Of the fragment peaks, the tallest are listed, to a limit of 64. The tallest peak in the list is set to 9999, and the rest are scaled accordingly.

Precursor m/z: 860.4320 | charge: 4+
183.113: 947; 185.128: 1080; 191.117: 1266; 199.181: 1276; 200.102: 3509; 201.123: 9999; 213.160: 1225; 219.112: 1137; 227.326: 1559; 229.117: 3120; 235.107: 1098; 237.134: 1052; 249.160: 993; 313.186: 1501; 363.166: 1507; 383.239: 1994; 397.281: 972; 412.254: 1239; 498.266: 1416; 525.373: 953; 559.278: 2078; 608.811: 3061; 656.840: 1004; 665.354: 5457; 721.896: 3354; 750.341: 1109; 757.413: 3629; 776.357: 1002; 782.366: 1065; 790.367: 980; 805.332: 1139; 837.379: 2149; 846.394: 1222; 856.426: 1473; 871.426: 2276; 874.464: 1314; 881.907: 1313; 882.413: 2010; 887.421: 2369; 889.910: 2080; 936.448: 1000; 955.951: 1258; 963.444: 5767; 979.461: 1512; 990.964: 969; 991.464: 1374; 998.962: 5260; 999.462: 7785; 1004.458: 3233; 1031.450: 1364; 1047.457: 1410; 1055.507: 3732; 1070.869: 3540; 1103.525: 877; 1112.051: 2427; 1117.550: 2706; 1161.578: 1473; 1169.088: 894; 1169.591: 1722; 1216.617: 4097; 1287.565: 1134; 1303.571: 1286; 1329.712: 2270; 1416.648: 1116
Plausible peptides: {"DLGEENFKALVLIAFAQYLQQC(+57.02)P(+15.99)FEDHVK": "likely"}
Fragment ions: y3 +HVK (383.239), y4 +D (498.266), y7 +P(+15.99)FE (887.421), y8 +C(+57.02) (1047.457), y10 +QQ (1303.571), y11 +L (1416.648), y12(2+) +Y (790.367), y14(2+) +AQ (889.910), y15(2+) +F (963.444), y16(2+) +A (998.962), y17(2+) +I (1055.507), y18(2+) +L (1112.051), y19(2+) +V (1161.578), y27(3+) (1070.869), b2 +DL (229.117), b7 (805.332), b9 +KA (1004.458), b10 +L (1117.550), b10(2+) (559.278), b11 +V (1216.617), b11(2+) (608.811), b12 +L (1329.712), b12(2+) (665.354), b13(2+) +I (721.896), b14(2+) +A (757.413), y18-NH3(2+) (1103.525), b12-NH3(2+) (656.840), a2 (201.123), int(AL) (185.128), int(AF-CO) (191.117), int(AQ) (200.102), int(LV) (213.160), int(AF) (219.112), int(HV) (237.134), int(AQY) (363.166), int(ALVL) (397.281), y16(2+) isotope (999.462)

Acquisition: Conditions of this sample: material: plasma. The sample was digested using trypsin. Spectra were acquired by HCD fragmentation.